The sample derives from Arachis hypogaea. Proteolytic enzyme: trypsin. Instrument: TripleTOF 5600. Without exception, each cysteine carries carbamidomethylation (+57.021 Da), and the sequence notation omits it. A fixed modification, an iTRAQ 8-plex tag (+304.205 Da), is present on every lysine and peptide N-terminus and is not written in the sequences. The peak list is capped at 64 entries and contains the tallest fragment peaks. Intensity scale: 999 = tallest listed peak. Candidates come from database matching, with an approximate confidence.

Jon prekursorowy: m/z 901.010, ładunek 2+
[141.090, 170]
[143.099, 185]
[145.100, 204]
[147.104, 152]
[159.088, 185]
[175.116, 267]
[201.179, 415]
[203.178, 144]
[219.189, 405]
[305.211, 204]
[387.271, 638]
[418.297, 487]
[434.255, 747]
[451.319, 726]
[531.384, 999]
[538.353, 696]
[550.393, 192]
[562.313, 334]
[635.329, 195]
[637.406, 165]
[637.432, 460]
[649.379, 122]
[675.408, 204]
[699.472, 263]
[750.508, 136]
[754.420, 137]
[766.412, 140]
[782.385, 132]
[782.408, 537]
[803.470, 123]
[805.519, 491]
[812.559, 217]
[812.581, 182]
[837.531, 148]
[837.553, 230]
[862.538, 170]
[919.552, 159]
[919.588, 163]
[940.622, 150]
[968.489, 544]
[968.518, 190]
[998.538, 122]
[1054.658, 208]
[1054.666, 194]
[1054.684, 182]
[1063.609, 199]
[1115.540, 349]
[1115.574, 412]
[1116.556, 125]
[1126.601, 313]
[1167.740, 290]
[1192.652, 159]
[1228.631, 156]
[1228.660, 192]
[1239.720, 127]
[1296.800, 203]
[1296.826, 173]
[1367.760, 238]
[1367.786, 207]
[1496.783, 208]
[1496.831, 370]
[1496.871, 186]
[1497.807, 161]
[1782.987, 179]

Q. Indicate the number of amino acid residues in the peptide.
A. 12 residues in total.

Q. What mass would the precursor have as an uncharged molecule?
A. 1800.005 Da = 2 × (m/z − 1.00728).

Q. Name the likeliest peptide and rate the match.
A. EQIQSYVFDVIR - 99%

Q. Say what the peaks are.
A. 434.255 = b1 | 387.271 = y3 | 562.313 = b2 | 1126.601 = y9 | 175.116 = y1 | 1367.760 = y11 | 1496.783 = b10-NH3 | 675.408 = b3 | 803.470 = b4 | 998.538 = y8 | 649.379 = y5
Further peaks fit a co-eluting peptide: LIPAIQNIEIVEGSGGPGTVK (3+), giving 451.319 = y1 | 531.384 = b2 | 550.393 = y2 | 699.472 = b4 | 805.519 = y5 | 812.559 = b5 | 862.538 = y6 | 919.552 = y7 | 940.622 = b6 | 1054.666 = b7 | 1063.609 = y9 | 1192.652 = y10 | 1296.800 = b9